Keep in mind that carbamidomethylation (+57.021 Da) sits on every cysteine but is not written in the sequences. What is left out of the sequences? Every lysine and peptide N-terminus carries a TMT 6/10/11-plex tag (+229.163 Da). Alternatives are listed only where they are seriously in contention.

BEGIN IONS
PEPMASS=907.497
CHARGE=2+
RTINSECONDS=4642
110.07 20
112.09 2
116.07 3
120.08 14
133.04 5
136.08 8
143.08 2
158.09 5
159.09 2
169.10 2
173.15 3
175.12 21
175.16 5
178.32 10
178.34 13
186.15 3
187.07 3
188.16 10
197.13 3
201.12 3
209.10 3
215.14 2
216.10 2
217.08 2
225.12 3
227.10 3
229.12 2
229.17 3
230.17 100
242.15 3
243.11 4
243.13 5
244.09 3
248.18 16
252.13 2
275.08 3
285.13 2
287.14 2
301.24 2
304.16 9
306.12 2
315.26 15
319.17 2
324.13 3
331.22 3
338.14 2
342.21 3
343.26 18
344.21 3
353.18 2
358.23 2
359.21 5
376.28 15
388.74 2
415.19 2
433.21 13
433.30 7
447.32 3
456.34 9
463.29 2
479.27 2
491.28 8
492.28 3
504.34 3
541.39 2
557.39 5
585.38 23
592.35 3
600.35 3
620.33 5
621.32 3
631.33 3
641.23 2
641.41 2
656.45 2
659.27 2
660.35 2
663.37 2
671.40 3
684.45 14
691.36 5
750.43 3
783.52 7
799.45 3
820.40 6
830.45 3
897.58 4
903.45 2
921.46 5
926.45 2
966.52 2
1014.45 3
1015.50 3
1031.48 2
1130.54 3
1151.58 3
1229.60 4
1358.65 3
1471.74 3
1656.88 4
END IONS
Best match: ILEVVNQIQDEER (0.99)
Molecular formula: C75[13C]4H133N20[15N]O27
Theoretical neutral mass: 1812.9784 Da
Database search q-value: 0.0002
Taxon: Homo sapiens
Stretches of unproven order: Q7-D10
Matched peaks:
y_1 +R: 175.12
y_2 +E: 304.16
y_3 +E: 433.21
y_8: 1031.48
y_9 +V: 1130.54
y_10 +V: 1229.60
y_11 +E: 1358.65
y_12 +L: 1471.74
b_1 +I: 343.26
b_2 +L: 456.34
b_3 +E: 585.38
b_4 +V: 684.45
b_5 +V: 783.52
b_6 +N: 897.58
y_1-NH3: 158.09
y_2-NH3: 287.14
y_3-H2O: 415.19
y_5-NH3: 659.27
y_8-NH3: 1014.45
a_1: 315.26
a_3: 557.39
a_4: 656.45
internal LEV: 342.21
immonium R-NH3: 112.09
whole tag: 230.17

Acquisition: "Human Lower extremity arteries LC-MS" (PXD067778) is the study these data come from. Species sampled: Homo sapiens. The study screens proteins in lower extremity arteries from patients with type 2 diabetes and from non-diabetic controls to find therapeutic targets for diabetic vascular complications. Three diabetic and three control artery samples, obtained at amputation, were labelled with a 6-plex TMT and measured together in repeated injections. Recorded for this sample: material: lower extremity artery. Digestion of the proteins employed trypsin. How were the spectra acquired? On TripleTOF 5600, using HCD.